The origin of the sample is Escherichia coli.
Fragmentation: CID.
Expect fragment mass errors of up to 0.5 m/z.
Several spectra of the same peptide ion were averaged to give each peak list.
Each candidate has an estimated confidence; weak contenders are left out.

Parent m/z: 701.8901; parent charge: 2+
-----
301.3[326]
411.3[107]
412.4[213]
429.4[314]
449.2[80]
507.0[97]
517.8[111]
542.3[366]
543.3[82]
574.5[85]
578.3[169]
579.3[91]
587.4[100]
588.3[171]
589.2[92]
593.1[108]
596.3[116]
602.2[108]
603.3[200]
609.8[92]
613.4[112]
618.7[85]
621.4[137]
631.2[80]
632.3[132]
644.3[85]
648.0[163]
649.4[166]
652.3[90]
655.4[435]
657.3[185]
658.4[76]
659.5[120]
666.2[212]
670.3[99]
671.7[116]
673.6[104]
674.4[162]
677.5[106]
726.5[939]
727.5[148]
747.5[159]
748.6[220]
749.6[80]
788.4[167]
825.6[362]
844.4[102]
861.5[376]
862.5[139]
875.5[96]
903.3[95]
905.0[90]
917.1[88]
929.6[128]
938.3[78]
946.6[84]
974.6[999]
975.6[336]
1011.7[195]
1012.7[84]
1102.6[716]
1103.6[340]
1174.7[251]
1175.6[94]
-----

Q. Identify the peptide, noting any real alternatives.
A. VEYWVALIQPGK
Confidence: confident
Close rivals: none

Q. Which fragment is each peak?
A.
y3 301.3
y4-18 411.3
y4 429.4
y5 542.3
y5 13C 543.3
b4 578.3
a5 649.4
y6 655.4
b5 677.5
y7 726.5
y7 13C 727.5
y8 825.6
b7 861.5
b7 13C 862.5
a8 946.6
b8 974.6
b8 13C 975.6
y9 1011.7
y9 13C 1012.7
b9 1102.6
b9 13C 1103.6
y10 1174.7
y10 13C 1175.6

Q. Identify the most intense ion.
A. The peak at m/z 974.6 is assigned to b8, which represents the first 8 residues (VEYWVALI), charge 1+.